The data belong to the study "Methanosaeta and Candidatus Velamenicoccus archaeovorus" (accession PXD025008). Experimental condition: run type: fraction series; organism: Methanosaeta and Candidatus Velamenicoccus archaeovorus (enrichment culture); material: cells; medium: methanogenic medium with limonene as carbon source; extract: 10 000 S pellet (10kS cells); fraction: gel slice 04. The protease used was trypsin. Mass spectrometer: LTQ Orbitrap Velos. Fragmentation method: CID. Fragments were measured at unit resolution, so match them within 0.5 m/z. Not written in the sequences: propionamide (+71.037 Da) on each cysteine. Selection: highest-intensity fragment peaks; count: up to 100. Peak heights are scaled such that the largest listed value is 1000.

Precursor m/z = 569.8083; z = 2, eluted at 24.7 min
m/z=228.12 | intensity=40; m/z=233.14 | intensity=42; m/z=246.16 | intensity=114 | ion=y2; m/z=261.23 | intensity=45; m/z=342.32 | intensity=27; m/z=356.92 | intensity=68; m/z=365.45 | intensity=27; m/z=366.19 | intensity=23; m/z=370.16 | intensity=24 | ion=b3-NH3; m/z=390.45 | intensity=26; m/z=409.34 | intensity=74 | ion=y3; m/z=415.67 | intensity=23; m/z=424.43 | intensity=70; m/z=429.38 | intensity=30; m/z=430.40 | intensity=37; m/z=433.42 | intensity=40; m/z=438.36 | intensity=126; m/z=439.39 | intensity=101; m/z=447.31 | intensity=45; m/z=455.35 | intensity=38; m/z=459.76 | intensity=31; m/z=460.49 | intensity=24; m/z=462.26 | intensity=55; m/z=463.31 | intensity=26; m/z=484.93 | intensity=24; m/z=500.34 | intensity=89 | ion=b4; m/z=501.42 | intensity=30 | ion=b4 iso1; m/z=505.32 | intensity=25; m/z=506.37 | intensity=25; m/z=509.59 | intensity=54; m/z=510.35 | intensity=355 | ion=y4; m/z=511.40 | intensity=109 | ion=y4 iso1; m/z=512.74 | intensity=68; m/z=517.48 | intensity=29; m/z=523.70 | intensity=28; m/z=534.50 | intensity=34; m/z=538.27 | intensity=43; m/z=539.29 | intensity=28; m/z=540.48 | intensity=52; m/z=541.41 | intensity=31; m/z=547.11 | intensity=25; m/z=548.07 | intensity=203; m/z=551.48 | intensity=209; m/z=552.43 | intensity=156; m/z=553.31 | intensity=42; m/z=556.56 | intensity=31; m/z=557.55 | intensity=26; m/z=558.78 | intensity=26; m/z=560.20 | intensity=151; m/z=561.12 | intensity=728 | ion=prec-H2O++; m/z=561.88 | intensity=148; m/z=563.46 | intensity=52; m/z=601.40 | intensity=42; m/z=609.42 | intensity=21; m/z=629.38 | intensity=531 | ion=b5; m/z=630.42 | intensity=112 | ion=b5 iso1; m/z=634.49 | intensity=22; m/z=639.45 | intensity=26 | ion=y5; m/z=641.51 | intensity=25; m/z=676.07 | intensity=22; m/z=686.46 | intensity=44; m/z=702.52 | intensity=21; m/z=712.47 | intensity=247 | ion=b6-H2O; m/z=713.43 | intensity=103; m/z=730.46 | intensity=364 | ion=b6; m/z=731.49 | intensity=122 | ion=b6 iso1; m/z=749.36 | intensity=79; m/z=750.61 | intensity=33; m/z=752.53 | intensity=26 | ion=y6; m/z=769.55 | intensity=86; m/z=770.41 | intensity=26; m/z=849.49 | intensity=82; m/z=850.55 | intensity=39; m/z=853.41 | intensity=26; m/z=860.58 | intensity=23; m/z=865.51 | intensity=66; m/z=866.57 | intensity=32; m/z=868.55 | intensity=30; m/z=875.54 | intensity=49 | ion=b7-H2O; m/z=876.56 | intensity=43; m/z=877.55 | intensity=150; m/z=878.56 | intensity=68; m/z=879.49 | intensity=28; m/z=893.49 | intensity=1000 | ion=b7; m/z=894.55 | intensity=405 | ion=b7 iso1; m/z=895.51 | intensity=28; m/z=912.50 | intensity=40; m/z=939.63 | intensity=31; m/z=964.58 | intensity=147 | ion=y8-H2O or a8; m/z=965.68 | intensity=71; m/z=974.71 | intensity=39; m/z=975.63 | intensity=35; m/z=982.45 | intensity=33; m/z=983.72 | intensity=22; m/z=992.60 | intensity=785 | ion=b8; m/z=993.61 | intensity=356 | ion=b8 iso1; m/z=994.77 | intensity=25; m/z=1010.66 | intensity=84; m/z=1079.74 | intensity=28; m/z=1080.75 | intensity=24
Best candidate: RETLETYVK
Assignment confidence: secure
Close rivals: none
Modified residues: none
Calculated mass: 1137.6030 Da
Matched intensity: 59%
Bonds covered: 6 of 8
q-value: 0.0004
Measured neutral mass: 1137.602 Da
Order not fixed by the main ion series: R1-T3